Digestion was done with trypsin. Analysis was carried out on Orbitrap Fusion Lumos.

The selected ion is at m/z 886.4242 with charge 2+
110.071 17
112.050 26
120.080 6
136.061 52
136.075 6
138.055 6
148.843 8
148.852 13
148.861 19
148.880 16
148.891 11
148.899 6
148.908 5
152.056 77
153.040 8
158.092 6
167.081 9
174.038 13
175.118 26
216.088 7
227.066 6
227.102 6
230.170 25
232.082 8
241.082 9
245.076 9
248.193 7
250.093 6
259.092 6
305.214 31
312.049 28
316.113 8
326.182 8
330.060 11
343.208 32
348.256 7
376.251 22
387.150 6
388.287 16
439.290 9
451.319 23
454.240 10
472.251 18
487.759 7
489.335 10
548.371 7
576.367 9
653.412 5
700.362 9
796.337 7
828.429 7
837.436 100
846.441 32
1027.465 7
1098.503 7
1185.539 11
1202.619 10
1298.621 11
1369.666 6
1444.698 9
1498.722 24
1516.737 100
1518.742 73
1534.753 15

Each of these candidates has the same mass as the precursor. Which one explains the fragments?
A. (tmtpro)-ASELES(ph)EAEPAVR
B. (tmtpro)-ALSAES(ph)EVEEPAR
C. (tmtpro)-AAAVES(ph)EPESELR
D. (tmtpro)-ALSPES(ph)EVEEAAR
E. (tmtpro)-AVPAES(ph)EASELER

Option B, (tmtpro)-ALSAES(ph)EVEEPAR.

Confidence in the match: 99%
Peak labels: 175.118 y1, 343.208 y3, 472.251 y4, 700.362 y6, 376.251 b1, 489.335 b2, 576.367 b3, 158.092 y1-NH3, 326.182 y3-NH3, 454.240 y4-H2O, 1027.465 y9-H3PO4, 1098.503 y10-H3PO4, 1185.539 y11-H3PO4, 1298.621 y12-H3PO4, 1202.619 b9-H3PO4, 348.256 a1, 548.371 a3, 837.436 parent-H3PO4 2+, 305.214 intact tag